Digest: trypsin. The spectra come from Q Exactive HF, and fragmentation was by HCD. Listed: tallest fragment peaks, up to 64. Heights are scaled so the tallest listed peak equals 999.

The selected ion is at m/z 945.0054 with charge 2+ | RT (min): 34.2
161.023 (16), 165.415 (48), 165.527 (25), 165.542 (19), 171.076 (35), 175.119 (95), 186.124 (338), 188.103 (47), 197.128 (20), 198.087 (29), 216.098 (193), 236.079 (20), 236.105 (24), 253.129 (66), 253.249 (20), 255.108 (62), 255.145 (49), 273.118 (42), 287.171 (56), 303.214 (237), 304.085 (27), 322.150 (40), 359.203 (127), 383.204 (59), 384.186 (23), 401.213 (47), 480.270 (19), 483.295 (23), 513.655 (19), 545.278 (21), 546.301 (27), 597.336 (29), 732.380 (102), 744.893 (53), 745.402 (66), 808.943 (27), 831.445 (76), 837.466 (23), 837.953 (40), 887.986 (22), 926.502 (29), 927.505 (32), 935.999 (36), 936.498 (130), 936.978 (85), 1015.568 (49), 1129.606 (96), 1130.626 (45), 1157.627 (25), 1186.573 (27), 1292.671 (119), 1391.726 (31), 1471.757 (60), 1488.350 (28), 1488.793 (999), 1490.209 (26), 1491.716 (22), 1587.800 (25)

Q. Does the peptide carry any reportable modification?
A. No, there is none to report.

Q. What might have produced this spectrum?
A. NTGKPVYNAIVWQDKR (very strong, 99%)

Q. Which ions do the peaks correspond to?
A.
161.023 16 none
165.415 48 none
165.527 25 none
165.542 19 none
171.076 35 none
175.119 95 y1
186.124 338 int(GK)
188.103 47 a2
197.128 20 int(PV)
198.087 29 b2-H2O
216.098 193 b2
236.079 20 none
236.105 24 none
253.129 66 none
253.249 20 none
255.108 62 b3-H2O
255.145 49 none
273.118 42 b3
287.171 56 int(TGK)
303.214 237 y2
304.085 27 none
322.150 40 none
359.203 127 none
383.204 59 b4-H2O
384.186 23 b4-NH3
401.213 47 b4
480.270 19 none
483.295 23 none
513.655 19 none
545.278 21 none
546.301 27 y4
597.336 29 b6
732.380 102 y5
744.893 53 y12^2+
745.402 66 none
808.943 27 y13^2+
831.445 76 y6
837.466 23 y14^2+
837.953 40 none
887.986 22 y15^2+
926.502 29 y7-H2O
927.505 32 y7-NH3
935.999 36 p-H2O^2+
936.498 130 p-NH3^2+
936.978 85 none
1015.568 49 y8
1129.606 96 y9
1130.626 45 none
1157.627 25 b11
1186.573 27 none
1292.671 119 y10
1391.726 31 y11
1471.757 60 b13
1488.350 28 none
1488.793 999 y12
1490.209 26 none
1491.716 22 none
1587.800 25 none

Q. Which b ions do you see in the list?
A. b2, b3, b4, b6, b11 and b13.

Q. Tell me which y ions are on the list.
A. y1, y2, y4, y5, y6, y8, y9, y10, y11, y12, y13, y14 and y15.